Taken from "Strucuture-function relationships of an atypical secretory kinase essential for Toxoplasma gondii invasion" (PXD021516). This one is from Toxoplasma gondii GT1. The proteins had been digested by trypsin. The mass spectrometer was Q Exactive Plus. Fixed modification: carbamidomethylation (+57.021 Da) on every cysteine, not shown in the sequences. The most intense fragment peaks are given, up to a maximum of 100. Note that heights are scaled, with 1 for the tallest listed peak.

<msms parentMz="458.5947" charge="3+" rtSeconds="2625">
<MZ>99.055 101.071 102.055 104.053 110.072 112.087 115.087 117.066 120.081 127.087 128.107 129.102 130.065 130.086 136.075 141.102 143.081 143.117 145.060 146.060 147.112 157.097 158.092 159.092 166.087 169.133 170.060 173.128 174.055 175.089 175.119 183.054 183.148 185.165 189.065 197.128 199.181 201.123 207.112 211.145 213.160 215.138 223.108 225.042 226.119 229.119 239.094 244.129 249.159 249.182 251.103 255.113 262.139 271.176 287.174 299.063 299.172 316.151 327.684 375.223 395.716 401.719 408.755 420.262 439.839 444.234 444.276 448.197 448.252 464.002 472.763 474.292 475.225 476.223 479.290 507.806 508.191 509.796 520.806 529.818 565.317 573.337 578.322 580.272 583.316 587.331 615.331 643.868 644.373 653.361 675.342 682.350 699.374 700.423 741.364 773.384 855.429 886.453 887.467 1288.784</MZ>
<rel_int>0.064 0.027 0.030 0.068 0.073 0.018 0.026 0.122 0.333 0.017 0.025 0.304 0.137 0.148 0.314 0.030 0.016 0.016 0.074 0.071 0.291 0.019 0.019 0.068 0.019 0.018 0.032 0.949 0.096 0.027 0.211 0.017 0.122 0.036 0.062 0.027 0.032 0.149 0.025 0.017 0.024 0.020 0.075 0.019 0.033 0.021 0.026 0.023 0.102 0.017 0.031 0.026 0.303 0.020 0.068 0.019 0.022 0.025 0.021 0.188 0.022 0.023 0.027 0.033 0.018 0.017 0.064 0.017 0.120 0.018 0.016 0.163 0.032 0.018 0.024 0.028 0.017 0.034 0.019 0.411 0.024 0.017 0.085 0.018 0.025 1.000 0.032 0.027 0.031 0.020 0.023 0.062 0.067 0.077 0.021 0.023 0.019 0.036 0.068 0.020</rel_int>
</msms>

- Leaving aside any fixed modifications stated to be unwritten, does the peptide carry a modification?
  No modifications to list.

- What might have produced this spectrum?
  SLDTTRLEGLLR (98%)

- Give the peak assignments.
  imm(E): 102.055
imm(R-NH3): 112.087
y1-NH3: 158.092
a2: 173.128
y1: 175.119
b2: 201.123
y2-NH3: 271.176
b3: 316.151
y7-NH3 2+: 420.262
y8 2+: 479.290
y9-H2O 2+: 520.806
y9 2+: 529.818
y10-H2O 2+: 578.322
y10 2+: 587.331
y11 2+: 643.868
y11 2+ iso1: 644.373
y6: 700.423

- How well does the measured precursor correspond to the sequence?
  Error -3.7 ppm vs. calculated m/z 458.5964.

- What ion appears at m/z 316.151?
  m/z 316.151 is due to b3, that is, the first 3 residues (SLD), charge 1+.

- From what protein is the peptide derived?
  Nudix-type motif 9 isoform a family protein (TGGT1_247220, S7V1E9), residues 139 to 150.

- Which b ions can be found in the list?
  b2 and b3.